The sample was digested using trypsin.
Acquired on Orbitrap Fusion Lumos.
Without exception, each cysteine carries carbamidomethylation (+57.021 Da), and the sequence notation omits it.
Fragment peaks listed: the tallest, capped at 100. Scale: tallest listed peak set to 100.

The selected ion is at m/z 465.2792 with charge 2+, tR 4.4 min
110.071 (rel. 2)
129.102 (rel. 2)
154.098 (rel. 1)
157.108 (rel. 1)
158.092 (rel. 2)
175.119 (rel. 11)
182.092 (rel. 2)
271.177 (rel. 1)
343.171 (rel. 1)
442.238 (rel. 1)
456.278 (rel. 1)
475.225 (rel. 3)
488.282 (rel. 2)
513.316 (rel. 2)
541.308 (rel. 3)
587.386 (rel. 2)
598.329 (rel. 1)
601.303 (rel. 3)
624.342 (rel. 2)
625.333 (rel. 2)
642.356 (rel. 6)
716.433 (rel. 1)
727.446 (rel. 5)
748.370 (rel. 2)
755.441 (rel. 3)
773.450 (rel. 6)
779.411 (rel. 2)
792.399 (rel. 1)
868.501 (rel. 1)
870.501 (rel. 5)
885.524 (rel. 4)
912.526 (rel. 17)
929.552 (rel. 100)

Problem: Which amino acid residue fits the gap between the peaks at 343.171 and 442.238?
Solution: The difference is 99.067, which corresponds to valine (V), residue mass 99.068.

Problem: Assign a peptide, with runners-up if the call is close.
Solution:
1. RGEVVTIR, 0.99

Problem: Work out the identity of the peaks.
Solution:
y1 175.12
y5 587.39
y6 716.43
y7 773.45
b3 343.17
b4 442.24
b5 541.31
b6 642.36
b7 755.44
y1-18 157.11
y1-17 158.09
y2-17 271.18
b6-18 624.34
b6-17 625.33
a5 513.32
a7 727.45
p-18^2 456.28
p 929.55

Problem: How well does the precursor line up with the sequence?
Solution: With a calculated m/z of 465.2800, the error comes to -1.7 ppm.